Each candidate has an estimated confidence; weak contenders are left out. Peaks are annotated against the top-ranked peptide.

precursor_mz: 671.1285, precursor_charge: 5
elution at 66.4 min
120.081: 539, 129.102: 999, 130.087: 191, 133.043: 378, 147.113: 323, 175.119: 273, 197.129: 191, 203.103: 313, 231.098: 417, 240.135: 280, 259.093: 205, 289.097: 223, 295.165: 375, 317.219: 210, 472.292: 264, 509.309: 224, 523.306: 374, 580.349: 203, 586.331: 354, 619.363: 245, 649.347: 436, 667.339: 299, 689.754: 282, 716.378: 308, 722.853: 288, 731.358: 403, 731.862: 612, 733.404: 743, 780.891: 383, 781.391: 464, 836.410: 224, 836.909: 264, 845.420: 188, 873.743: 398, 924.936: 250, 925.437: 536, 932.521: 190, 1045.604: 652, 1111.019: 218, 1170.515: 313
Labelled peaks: 120.08 [imm. F]; 129.10 [y1-H2O]; 130.09 [y1-NH3]; 133.04 [imm. C(cam)]; 147.11 [y1]; 317.22 [y3]; 472.29 [b4]; 619.36 [b5]; 716.38 [b6-NH3]; 731.36 [y13(2+)]; 731.86 [y13(2+) iso1]; 733.40 [b6]; 780.89 [y14(2+)]; 781.39 [y14(2+) iso1]; 836.41 [y15-NH3(2+)]; 836.91 [y15-NH3(2+) iso1]; 924.94 [y16(2+)]; 925.44 [y16(2+) iso1]
What it could be:
1. KFPVFNPATEEELC(+57.02)QVEEGDKEDVDKAVK selected as M+1: 90%
Elemental formula: C146H228N36O52S
Calculated monoisotopic mass: 3349.6024 Da
Matched intensity: 52%
Order not shown by the fragments: K1-V4, P7-L13, C14-Q15, E17-K26, A27-V28

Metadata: Source organism: Homo sapiens. The peptides result from digestion with trypsin. Acquired with HCD fragmentation.